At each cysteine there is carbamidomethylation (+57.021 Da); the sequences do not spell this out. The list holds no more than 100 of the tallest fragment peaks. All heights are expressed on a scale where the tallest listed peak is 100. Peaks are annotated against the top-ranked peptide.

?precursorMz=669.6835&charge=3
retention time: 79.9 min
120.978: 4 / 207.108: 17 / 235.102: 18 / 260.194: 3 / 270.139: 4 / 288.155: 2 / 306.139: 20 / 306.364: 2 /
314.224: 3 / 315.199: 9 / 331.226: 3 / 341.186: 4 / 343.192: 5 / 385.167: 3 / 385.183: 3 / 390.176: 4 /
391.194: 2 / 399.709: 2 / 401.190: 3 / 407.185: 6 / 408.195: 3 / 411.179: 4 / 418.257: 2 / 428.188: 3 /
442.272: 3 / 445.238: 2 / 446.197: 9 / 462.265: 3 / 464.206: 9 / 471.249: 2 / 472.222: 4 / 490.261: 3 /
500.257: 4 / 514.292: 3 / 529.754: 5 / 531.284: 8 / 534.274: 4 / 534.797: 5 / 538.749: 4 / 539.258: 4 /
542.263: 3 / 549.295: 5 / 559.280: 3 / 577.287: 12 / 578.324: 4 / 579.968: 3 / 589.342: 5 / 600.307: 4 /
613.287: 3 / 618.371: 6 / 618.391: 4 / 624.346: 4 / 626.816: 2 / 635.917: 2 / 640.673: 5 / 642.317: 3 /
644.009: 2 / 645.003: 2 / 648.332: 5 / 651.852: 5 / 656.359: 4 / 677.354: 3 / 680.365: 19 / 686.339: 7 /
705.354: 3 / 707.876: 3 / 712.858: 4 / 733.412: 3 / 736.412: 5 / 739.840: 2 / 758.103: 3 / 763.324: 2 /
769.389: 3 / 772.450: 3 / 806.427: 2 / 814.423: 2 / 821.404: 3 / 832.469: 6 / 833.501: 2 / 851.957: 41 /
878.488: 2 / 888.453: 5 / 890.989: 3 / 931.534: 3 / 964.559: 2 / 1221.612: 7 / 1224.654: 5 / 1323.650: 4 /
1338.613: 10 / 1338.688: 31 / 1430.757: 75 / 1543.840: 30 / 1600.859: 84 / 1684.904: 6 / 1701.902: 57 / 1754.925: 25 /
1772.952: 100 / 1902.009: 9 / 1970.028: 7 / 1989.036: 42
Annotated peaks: 260.194 y2+ | 331.226 y3+ | 418.257 y4+ | 618.391 y6+ | 733.412 y7+ | 832.469 y8+ | 931.534 y9+ | 534.797 y10++ | 578.324 y11++ | 651.852 y12++ | 680.365 y13++ | 1430.757 y14+ | 1543.840 y15+ | 1600.859 y16+ | 1701.902 y17+ | 1772.952 y18+ | 640.673 y19+++ | 235.102 b2+ | 306.139 b3+ | 407.185 b4+ | 464.206 b5+ | 577.287 b6+ | 648.332 b7+ | 705.354 b8+ | 538.749 b11++ | 1684.904 y17-NH3+ | 1754.925 y18-H2O+ | 1902.009 y19-H2O+ | 446.197 b5-H2O+ | 559.280 b6-H2O+ | 529.754 b11-H2O++ | 686.339 b14-H2O++ | 207.108 a2+ | 549.295 a6+ | 677.354 a8+ | 288.155 int(SLS) | 343.192 int(ATGI)
Peptide call: SFATGIAGFSHVVDSLSAIK [almost certain, 99%]
Modifications: none; Molecular formula: C91H143N23O28; Precursor error: -9.3 ppm; Intensity explained: 64%; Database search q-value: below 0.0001; Precursor neutral mass: 2006.029 Da; Residues the ladder does not order: S15-L16, I19-K20

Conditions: The proteins had been digested by trypsin.